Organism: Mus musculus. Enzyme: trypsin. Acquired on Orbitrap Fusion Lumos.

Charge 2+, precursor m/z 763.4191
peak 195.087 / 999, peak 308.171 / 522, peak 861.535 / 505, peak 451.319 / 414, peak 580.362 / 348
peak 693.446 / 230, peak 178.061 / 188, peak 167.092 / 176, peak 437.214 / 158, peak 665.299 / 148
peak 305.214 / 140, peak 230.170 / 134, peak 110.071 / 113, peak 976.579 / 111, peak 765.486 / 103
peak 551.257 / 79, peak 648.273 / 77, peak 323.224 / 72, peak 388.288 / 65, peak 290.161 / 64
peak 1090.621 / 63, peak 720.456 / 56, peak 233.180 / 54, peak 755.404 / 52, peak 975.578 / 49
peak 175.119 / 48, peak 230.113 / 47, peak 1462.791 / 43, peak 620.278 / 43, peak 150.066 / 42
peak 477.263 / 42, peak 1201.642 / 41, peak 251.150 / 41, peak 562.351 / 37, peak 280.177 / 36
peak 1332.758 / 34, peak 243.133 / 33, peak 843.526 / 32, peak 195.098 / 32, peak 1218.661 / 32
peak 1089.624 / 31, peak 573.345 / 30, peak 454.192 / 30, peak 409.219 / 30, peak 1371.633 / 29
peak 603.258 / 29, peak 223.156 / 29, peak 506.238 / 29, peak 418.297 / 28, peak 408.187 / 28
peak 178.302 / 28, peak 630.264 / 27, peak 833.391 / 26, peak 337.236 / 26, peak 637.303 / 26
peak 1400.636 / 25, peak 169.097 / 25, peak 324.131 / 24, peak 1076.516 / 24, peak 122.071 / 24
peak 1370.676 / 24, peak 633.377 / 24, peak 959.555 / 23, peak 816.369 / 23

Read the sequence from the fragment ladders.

A precursor at m/z 763.4191 with charge 2+ means a neutral mass of 1524.824 Da.

The y ions, taken from the C-terminus, build up from water plus a proton (19.018):
y1 451.319: +432.301 = K(+304.21)
y2 580.362: +129.043 = E
y3 693.446: +113.084 = L/I
y5 861.535: +168.089 = possibly A + P (order not shown)
y6 975.578: +114.043 = N
y7 1089.624: +114.046 = N
y8 1218.661: +129.037 = E
Delta (MH+ - last y): 307.17 = residues not identified by this step

For the b series, read from the N-terminus and start from a proton (1.007):
b2 195.087: +194.080 = possibly G + H (order not shown)
b3 308.171: +113.084 = L/I
b4 437.214: +129.043 = E
b5 551.257: +114.043 = N
b6 665.299: +114.042 = N
b8 833.391: +168.092 = possibly A + P (order not shown)
What remains between the final b ion and the whole peptide (MH+, less water)? 674.43 = residues not identified by this step

Sequence with mass gaps: {194.080}LENN{168.092}LEK(+304.21). L is written for L/I.

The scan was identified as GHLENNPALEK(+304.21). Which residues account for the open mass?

Gap 194.080 -> GH (194.080)
Gap 168.092 -> PA (168.090)
Total: 1524.822 Da calculated, 1524.824 Da from the precursor.

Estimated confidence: confident, 99%
Matched peaks:
ion	m/z
y1	451.319
y2	580.362
y3	693.446
y5	861.535
y6	975.578
y7	1089.624
y8	1218.661
b2	195.087
b3	308.171
b4	437.214
b5	551.257
b6	665.299
b8	833.391
y2-H2O	562.351
y5-H2O	843.526
y8-NH3	1201.642
b3-H2O	290.161
b6-NH3	648.273
b8-NH3	816.369
a2	167.092
a3	280.177
a4	409.219
a6	637.303
internal PA	169.097
internal HL-CO	223.156
internal LE	243.133
internal HL	251.150
immonium H	110.071
intact tag	305.214